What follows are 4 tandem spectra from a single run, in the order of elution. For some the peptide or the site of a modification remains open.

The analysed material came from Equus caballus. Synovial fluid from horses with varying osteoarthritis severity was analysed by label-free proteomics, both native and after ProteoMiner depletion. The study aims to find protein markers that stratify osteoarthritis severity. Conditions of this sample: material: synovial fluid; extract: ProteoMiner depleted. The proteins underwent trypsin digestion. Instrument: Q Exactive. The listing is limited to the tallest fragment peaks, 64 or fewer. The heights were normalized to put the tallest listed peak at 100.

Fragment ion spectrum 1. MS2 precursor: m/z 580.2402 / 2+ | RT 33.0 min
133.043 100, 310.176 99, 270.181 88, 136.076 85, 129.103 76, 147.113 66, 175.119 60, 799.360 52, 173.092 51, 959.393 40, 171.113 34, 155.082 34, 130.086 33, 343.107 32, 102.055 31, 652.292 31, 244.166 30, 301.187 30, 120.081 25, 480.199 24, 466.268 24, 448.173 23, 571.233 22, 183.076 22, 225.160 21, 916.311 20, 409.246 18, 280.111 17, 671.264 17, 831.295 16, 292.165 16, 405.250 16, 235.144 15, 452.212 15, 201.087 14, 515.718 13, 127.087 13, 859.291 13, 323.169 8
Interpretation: EAC[Carbamidomethyl]FAEEGPK with a sodium ion in place of a proton (+21.982 Da) (unlocalised)
Match confidence: strong
Fragment annotation: y1+ 147.113; y2+ 244.166; y3+ 301.187; y4+ 452.212; y6+ 652.292; y7+ 799.360; y8+ 959.393; y8++ 480.199; y9++ 515.718; b2+ 201.087; b7+ 859.291; b8+ 916.311; y1-H2O+ 129.103; y1-NH3+ 130.086; b2-H2O+ 183.076; b3-H2O+ 343.107; a1+ 102.055; a2+ 173.092; a7+ 831.295; p-H2O++ 571.233; int. GP-CO 127.087; int. GP 155.082; immonium F 120.081; immonium C(cam) 133.043

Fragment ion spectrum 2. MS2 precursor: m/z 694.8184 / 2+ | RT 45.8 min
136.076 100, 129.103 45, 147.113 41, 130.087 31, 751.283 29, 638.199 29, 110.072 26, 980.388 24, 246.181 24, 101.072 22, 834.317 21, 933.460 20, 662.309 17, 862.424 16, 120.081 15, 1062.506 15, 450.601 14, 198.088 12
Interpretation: C[Pyro-carbamidomethyl]QNHDLTQYVK
Match confidence: moderate
Fragment annotation: y1+ 147.113; y2+ 246.181; b5+ 638.199; b6+ 751.283; b8+ 980.388; y1-H2O+ 129.103; y1-NH3+ 130.087; b7-H2O+ 834.317; immonium Q 101.072; immonium H 110.072; immonium Y 136.076

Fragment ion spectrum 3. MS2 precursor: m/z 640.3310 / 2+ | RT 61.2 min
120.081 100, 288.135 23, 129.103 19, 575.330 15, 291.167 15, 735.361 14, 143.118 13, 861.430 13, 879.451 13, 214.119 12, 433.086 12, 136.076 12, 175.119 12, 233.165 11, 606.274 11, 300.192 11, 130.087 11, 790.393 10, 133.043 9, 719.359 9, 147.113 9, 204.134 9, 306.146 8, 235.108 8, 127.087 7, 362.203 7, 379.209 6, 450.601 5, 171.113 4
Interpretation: unassigned

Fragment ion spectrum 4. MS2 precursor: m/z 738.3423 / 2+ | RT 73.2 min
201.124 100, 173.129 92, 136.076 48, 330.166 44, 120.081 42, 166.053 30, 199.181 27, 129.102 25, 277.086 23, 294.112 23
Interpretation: SLEYLDLSFNQM[Oxidation]
Match confidence: moderate
Fragment annotation: y1+ 166.053; y2+ 294.112; b2+ 201.124; b3+ 330.166; y2-NH3+ 277.086; a2+ 173.129; immonium F 120.081; immonium Y 136.076